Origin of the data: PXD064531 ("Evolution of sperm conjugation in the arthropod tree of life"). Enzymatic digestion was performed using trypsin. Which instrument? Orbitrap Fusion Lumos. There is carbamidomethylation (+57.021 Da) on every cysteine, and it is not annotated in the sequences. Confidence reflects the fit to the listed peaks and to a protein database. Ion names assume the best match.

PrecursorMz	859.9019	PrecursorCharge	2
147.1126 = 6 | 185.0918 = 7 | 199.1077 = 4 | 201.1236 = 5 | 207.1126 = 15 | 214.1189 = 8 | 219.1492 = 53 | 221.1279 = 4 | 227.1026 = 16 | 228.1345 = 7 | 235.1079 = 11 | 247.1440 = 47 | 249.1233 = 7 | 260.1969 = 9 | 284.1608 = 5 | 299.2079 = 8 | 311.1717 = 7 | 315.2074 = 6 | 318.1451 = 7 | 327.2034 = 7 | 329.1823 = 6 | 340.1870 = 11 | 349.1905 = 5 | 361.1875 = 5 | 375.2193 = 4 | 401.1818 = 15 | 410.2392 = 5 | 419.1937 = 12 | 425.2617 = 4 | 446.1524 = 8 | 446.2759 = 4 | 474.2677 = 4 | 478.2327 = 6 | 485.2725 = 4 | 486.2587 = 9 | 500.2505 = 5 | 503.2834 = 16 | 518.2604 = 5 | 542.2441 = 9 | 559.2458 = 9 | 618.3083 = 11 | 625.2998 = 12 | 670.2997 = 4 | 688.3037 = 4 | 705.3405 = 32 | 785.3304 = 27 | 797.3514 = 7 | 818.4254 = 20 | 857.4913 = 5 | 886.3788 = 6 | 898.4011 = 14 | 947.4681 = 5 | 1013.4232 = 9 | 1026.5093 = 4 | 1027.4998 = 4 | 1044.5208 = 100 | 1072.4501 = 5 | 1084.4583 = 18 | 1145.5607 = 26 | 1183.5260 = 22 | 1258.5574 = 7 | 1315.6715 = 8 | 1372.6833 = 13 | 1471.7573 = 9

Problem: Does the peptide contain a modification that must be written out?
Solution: No, none.

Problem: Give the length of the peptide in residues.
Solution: The peptide is 16 residues long.

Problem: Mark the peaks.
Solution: y1 +K 147.1126 | y3 +AM 349.1905 | y4 +E 478.2327 | y5 +F 625.2998 | y7 +GD 797.3514 | y8 +T 898.4011 | y9 +D 1013.4232 | y10 +A 1084.4583 | y11 +V 1183.5260 | b2 +SF 235.1079 | b3-H2O 318.1451 | b4-H2O 419.1937 | b5-H2O 518.2604 | a2 207.1126

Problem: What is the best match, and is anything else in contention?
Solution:
- SFTTVVADTGDFEAMK	99%
Looks chimeric with: VFVGGLTPEISDQDLK, 2+, precursor 859.46. Ions: b2 247.1440 | y2 260.1969 | y4 503.2834 | y5 618.3083 | y6 705.3405 | y7 818.4254 | y8 947.4681 | y9 1044.5208 | y10 1145.5607 | y12 1315.6715 | y14 1471.7573